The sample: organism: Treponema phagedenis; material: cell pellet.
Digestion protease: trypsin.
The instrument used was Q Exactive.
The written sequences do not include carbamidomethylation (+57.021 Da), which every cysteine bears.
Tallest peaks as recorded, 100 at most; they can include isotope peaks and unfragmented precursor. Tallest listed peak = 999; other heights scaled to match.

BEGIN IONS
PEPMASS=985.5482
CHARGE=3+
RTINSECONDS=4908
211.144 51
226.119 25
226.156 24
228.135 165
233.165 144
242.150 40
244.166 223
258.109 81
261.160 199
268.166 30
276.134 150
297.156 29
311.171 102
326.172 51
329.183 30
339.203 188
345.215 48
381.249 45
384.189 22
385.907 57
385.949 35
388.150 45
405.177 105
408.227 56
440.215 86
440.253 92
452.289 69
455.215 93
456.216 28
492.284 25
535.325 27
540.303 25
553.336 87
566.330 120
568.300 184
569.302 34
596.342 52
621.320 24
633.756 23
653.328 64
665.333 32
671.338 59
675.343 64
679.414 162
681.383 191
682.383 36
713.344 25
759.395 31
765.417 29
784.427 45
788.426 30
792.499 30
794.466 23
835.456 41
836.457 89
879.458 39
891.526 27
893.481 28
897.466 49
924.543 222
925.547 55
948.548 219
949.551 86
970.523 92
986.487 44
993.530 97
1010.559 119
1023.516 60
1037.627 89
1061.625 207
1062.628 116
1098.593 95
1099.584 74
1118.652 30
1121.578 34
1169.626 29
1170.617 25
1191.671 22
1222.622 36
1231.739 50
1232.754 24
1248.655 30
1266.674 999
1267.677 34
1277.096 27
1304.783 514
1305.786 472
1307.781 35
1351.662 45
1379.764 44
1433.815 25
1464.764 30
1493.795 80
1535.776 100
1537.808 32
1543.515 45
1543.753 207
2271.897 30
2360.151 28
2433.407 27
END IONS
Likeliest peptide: NITEPGTAILPIQINLPAGASVLYYTPK - 99%
Modifications: none
Error: +2.1 ppm
Intensity explained: 42%
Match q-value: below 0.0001
Protein match: YbbR-like domain-containing protein (FUT82_13525, A0A0B7GU25)
Labelled peaks:
y2 244.166
y3 345.215
y5 671.338
y6 784.427
y8 970.523
y10 1098.593
y11 1169.626
y12 1266.674
y13 1379.764
y14 1493.795
b2 228.135
b3 329.183
b7 713.344
b9 897.466
b10 1010.559
y2-18 226.156
y5-18 653.328
y12-18 1248.655
y13-18^2 681.383
y23-18^2 1191.671
b3-18 311.171
b4-18 440.215
b9-18 879.458
b10-17 993.530
internal-PAG 226.119
internal-PAGA 297.156
internal-PIQ 339.203
internal-PAGAS 384.189
internal-PGTAI 440.253
internal-LPIQ 452.289
internal-PGTAIL 553.336
internal-PIQIN 566.330
internal-PIQINL 679.414
y12+i 1267.677
Likely also present: FLFQEPGLLPVEEIIPK/2 at m/z 985.06, with b2 261.160, b3 408.227, b5 665.333, y8 924.543, y9 1037.627, y12 1304.783